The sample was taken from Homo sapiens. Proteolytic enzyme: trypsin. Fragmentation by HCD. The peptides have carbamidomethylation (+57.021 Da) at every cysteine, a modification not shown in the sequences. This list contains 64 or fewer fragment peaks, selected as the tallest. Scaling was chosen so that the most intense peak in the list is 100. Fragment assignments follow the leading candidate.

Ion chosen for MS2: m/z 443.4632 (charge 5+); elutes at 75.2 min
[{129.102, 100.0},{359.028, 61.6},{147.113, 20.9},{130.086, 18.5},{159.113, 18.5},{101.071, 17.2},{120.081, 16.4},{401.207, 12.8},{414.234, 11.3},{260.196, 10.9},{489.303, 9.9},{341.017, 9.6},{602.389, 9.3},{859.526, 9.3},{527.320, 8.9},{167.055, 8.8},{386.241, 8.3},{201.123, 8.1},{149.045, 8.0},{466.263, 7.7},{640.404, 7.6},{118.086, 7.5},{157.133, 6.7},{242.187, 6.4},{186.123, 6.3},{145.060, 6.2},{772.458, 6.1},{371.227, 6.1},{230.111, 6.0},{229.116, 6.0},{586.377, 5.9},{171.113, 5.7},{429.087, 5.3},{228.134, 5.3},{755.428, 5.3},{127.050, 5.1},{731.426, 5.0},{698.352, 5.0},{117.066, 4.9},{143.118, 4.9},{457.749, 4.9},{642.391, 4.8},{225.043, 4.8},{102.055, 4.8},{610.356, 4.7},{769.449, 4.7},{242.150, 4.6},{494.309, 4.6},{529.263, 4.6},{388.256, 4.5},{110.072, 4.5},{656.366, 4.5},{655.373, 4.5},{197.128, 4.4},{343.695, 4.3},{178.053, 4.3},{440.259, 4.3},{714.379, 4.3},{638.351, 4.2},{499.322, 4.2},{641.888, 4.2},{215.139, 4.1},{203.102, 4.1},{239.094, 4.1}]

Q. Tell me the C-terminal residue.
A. Lysine, K.

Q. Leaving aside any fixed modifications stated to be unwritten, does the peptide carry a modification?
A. No modifications to list.

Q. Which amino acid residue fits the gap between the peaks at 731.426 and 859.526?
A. The spacing of 128.100 matches lysine (K), whose residue mass is 128.095.

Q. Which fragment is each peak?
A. y1 = 147.113; y2 = 260.196; y3 = 388.256; y4 = 489.303; y5 = 602.389; y6 = 731.426; y7 = 859.526; y8(2+) = 494.309; y10(2+) = 586.377; b2 = 145.060; b4 = 386.241; b7(2+) = 343.695; b8(2+) = 401.207; b9(2+) = 457.749; y1-H2O = 129.102; y1-NH3 = 130.086; y2-H2O = 242.187; y3-NH3 = 371.227; y11-NH3(2+) = 641.888; b2-H2O = 127.050; a2 = 117.066; internal LKGD = 414.234; internal IKKE = 499.322; immonium Q = 101.071; immonium E = 102.055; y11-NH3(2+) 13C = 642.391

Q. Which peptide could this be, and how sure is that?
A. SGKLKGDDLQAIKKELTQIK (0.99)

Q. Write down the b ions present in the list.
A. b2, b4, b7, b8 and b9.